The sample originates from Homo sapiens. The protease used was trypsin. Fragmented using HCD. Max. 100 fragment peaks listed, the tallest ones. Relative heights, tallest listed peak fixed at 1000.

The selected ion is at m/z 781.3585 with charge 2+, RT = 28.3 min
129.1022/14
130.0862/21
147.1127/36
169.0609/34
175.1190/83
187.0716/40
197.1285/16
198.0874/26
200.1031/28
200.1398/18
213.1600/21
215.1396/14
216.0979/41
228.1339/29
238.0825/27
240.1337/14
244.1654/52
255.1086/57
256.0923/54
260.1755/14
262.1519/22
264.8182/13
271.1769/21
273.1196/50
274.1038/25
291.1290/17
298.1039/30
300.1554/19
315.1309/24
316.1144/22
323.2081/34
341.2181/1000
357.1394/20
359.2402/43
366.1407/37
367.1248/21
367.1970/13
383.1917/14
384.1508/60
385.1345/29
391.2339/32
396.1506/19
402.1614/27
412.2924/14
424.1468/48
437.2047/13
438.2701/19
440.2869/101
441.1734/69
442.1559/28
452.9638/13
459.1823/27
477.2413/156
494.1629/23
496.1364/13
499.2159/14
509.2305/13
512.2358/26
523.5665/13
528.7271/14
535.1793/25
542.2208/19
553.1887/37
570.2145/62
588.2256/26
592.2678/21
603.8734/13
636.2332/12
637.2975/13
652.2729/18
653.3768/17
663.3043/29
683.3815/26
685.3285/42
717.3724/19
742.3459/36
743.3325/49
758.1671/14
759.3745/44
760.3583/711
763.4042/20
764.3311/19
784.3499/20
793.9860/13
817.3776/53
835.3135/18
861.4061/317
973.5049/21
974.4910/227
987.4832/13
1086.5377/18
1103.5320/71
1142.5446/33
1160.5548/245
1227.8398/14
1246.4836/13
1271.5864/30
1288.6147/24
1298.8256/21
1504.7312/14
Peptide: EGSQGELTPAN(deam)SQSR (very high)
Mods: deamidation on N11
Chemical formula: C61H100N20O28
Calculated mass: 1560.7016 Da
Error: +0.5 ppm
Matched intensity: 53%
Cleavages seen: 12 of 14
Organism: Homo sapiens
Measured neutral mass: 1560.702 Da
Residues whose order the peaks leave open: E1-G2, S12-Q13
Peak labels:
760.3583  y7
861.4061  y8
1160.5548  y11
974.4910  y9
477.2413  y4
175.1190  y1
1103.5320  y10
441.1734  b5-H2O
570.2145  b6-H2O
384.1508  b4-H2O
255.1086  GSQ-H2O internal
256.0923  b3-H2O
273.1196  GSQ internal
743.3325  y7-NH3
216.0979  SQ internal
187.0716  b2
742.3459  y7-H2O
169.0609  b2-H2O
1142.5446  y11-H2O
1271.5864  y12-NH3
385.1345  b4-NH3
663.3043  y6
442.1559  b5-NH3
402.1614  b4
459.1823  b5
588.2256  b6
198.0874  SQ-H2O internal
274.1038  b3
1288.6147  y12
315.1309  QGE internal
262.1519  y2
592.2678  y5
784.3499  b8-H2O
300.1554  GEL internal
197.1285  LT-H2O internal
499.2159  PAN(deam)SQ internal
215.1396  LT internal